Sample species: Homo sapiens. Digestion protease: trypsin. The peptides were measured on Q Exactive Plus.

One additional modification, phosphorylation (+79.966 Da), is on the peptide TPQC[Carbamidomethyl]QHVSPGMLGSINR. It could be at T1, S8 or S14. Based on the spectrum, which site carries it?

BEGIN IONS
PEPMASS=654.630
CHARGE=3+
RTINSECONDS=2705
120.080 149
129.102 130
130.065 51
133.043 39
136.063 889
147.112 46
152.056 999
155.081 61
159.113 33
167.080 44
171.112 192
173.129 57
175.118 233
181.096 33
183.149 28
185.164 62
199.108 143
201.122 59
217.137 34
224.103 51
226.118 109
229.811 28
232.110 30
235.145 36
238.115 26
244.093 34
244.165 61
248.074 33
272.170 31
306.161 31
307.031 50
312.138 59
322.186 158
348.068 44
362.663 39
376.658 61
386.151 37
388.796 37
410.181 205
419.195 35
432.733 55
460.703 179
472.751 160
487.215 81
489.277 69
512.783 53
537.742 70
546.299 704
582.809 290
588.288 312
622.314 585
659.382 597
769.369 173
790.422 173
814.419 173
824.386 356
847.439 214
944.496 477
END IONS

S8 fits y5 at 546.299, y6 at 659.382 and y9 at 944.496; the alternative, S14, fails to. S8 accounts for b2 at 199.108 and b6^2 at 376.658, which T1 cannot do. Position of the modification: S8. Written out: TPQC[Carbamidomethyl]QHVS[Phospho]PGMLGSINR.

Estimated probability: 99%
Ion assignments: 133.043: imm C(cam); 171.112: a2; 175.118: y1; 181.096: b2-18; 199.108: b2; 376.658: b6^2; 386.151: int(PQC[Carbamidomethyl]); 460.703: b8-98^2; 472.751: y9^2; 489.277: y4; 537.742: b10-98^2; 546.299: y5; 659.382: y6; 769.369: y14-98^2; 790.422: y7; 847.439: y8; 944.496: y9